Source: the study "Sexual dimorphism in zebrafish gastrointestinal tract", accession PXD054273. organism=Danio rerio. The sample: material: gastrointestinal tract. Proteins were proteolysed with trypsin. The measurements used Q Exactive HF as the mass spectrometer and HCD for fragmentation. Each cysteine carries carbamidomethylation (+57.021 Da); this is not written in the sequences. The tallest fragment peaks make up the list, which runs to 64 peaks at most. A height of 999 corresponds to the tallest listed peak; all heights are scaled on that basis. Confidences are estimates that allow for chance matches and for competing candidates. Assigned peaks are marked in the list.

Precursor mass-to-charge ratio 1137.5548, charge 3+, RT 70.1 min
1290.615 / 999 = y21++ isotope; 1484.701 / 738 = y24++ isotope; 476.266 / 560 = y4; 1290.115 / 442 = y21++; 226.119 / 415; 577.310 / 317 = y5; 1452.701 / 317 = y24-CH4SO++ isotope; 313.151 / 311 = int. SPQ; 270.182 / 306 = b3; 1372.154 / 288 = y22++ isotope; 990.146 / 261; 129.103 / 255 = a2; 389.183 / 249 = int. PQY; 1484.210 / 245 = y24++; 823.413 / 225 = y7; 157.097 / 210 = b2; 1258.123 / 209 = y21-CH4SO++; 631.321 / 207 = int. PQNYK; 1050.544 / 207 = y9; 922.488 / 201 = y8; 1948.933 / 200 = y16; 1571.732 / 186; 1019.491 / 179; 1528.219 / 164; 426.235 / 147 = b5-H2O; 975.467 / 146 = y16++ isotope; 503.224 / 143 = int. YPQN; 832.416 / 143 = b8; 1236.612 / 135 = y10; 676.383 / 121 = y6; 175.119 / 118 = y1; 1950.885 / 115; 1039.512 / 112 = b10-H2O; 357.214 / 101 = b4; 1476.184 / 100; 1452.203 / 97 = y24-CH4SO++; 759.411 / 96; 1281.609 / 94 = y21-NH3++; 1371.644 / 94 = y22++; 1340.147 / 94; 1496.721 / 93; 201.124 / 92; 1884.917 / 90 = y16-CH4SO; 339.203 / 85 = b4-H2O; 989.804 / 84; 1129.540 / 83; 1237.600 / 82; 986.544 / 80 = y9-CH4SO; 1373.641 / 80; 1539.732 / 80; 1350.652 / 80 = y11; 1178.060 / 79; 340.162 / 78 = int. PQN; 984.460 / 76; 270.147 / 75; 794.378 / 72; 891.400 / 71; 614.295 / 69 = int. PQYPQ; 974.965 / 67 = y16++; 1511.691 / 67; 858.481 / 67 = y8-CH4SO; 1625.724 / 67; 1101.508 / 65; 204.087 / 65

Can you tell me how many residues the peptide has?
The peptide has 29 residues.

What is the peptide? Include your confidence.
{"GVLSSPQYPQNYKPNLNCNWQVM(ox)VTPGFR": "firm, 99%"}

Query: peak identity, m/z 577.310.
The peak at m/z 577.310 comes from y5, that is, the last 5 residues (TPGFR), charge 1+.

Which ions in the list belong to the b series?
b2, b3, b4 and b8.

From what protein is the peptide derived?
Cubilin (cubn, A0A8M9PME6), residues 2117 to 2145.